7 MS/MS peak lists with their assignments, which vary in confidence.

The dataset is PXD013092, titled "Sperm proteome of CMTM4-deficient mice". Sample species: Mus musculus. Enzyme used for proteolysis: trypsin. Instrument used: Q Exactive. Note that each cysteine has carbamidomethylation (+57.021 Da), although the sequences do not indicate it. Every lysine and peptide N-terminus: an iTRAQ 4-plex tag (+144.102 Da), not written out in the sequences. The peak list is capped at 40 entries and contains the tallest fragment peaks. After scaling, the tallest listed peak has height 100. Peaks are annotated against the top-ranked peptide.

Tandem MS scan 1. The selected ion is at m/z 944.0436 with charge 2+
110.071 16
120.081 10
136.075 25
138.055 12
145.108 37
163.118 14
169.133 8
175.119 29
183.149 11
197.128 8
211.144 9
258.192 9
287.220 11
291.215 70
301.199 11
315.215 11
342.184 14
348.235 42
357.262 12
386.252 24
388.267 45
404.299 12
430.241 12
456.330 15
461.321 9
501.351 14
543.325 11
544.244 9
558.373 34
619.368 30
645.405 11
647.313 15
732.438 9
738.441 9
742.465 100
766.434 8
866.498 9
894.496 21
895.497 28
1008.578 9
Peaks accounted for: no assignments
Putative peptide: none found

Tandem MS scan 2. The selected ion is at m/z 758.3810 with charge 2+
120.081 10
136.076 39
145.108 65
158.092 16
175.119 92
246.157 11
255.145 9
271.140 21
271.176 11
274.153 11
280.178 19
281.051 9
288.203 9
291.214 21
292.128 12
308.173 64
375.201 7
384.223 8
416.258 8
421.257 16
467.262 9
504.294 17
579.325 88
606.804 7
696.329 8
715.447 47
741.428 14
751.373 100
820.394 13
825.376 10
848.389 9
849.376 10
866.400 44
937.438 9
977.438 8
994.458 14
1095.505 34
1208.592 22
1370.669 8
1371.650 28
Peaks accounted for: tag ion (145.108), b1 (308.173), imm(Y) (136.076), y8 (1095.505), y9 (1208.592), y1 (291.214), a1 (280.178), b3-H2O (504.294), b2 (421.257), y7 (994.458), y7-NH3 (977.438)
Putative peptide: YITLCEGDEK
Est. probability: 0.60

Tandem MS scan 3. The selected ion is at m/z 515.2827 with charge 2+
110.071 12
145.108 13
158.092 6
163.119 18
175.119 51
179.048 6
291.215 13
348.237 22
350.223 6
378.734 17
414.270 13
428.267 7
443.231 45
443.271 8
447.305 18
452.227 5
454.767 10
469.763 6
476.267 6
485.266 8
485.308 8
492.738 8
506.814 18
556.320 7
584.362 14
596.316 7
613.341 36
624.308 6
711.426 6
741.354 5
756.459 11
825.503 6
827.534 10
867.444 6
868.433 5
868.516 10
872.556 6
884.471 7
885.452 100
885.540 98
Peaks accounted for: no assignments
Putative peptide: none found

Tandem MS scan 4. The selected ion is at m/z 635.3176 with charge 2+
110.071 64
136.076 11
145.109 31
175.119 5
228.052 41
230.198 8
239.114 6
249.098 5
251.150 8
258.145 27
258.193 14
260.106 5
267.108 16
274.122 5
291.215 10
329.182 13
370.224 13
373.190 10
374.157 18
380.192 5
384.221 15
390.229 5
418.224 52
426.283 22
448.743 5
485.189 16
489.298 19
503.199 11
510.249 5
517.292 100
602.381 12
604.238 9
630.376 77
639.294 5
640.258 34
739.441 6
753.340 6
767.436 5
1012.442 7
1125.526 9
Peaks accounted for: no assignments
Putative peptide: not identified

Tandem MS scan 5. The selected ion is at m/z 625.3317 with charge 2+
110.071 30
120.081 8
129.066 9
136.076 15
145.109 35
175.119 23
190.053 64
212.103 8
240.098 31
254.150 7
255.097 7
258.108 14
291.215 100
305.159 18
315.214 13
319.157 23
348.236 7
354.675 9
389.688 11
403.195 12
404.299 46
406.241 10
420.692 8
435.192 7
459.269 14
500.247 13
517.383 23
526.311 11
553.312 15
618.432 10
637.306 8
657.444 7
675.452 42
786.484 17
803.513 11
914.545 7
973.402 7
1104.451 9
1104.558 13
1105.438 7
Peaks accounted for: no assignments
Putative peptide: none found

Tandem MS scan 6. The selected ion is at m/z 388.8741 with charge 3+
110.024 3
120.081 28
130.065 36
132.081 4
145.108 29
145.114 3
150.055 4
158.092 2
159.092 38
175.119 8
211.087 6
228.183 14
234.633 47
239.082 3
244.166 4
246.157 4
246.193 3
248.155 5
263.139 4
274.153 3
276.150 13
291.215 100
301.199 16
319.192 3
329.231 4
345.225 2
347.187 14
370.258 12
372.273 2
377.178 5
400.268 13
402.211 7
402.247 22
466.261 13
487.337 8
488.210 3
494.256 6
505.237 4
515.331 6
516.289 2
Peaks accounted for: no assignments
Putative peptide: no peptide assigned

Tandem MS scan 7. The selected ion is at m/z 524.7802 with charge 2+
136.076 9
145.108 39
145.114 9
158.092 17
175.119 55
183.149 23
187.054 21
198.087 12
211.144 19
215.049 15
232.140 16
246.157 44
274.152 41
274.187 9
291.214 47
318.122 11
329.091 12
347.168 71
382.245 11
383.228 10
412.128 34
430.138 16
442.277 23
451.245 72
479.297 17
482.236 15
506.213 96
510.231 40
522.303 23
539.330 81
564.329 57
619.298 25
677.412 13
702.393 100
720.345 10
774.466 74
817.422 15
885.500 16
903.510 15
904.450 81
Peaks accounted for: no assignments
Putative peptide: unidentified